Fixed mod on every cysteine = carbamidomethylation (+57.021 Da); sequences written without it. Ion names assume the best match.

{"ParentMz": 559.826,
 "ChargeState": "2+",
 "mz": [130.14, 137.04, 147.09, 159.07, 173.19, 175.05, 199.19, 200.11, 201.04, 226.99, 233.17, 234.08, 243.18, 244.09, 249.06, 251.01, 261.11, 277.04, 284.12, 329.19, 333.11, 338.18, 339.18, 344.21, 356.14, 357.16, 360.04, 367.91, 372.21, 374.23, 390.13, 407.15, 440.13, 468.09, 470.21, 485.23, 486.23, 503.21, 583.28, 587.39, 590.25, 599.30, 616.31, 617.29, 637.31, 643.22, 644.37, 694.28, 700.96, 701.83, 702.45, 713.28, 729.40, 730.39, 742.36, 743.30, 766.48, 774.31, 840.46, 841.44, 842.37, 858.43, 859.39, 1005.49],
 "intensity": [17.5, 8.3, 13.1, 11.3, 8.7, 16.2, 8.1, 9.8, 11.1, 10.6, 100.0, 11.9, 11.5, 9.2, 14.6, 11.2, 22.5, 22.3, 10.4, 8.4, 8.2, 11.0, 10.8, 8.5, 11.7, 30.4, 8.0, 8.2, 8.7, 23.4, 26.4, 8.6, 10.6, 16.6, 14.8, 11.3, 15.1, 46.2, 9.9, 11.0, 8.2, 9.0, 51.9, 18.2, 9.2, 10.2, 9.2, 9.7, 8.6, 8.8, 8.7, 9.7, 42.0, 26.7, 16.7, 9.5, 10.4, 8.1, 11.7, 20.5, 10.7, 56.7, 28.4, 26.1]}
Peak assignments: 147.09 is y1 +K, 374.23 is y3 +NL, 616.31 is y5 +LE, 729.40 is y6 +L, 858.43 is y7 +E, 1005.49 is y8 +F, 261.11 is b2 +LF, 390.13 is b3 +E, 357.16 is y3-NH3, 840.46 is y7-H2O, 372.21 is b3-H2O, 233.17 is a2, 485.23 is b4-H2O or y4-H2O, 503.21 is y4 or b4, 841.44 is y7-NH3 or b7-H2O, 617.29 is y5 isotope
Candidates:
- LFELLENLK (0.99)
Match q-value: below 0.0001
Source protein: Ribosomal RNA small subunit methyltransferase A (rsmA, Q118D2)

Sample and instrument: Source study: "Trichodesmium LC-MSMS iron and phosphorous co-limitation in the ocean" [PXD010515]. The sample originates from Trichodesmium erythraeum IMS101. Sample conditions: strain: IMS101. Protein digestion was performed with trypsin. Spectra from Orbitrap Fusion. Fragment masses are of low resolution, good to about 0.5 m/z.